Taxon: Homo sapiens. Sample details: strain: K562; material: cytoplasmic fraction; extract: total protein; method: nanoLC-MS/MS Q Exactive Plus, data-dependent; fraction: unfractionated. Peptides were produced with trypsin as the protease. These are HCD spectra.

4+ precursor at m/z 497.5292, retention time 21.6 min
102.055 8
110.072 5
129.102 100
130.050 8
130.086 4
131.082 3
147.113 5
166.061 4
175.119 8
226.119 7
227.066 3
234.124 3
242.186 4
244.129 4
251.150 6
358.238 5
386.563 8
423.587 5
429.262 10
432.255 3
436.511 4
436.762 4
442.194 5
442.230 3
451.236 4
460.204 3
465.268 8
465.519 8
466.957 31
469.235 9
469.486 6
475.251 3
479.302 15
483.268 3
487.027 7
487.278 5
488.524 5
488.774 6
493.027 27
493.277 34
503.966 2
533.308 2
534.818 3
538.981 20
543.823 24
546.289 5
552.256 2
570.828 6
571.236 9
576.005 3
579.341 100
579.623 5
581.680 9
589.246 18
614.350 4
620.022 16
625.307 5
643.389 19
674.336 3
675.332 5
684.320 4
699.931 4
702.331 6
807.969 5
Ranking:
#1 [Acetyl]-SDKSELKAELERKKQR | 99%
Mods: acetylation on the N-terminus
Formula: C83H147N27O29
Theoretical neutral mass: 1986.0858 Da
Matched intensity: 67%
From protein: Cytoplasmic dynein 1 intermediate chain 2 (DYNC1I2, Q13409)
Location: 2-17
Organism: Homo sapiens
Neutral mass: 1986.088 Da
Peak labels: 102.055 a1, 130.050 b1, 175.119 y1, 227.066 b2-18, 242.186 int LK, 244.129 int DK, 358.238 y5^2, 386.563 y9^3, 429.262 y10^3, 436.511 y14^4, 436.762 y14^4 iso1, 442.194 b4-18, 442.230 b8-18^2, 451.236 b8^2, 460.204 b4, 465.268 y15^4, 465.519 y15^4 iso1, 466.957 y11^3, 479.302 y7^2, 493.027 p-18^4, 493.277 p-17^4, 534.818 y8-18^2, 538.981 y13^3, 543.823 y8^2, 570.828 y9-17^2, 571.236 b5-18, 579.341 y9^2, 581.680 y14^3, 589.246 b5, 620.022 y15^3, 643.389 y10^2, 674.336 a6, 684.320 b6-18, 699.931 y11^2, 702.331 b6, 807.969 y13^2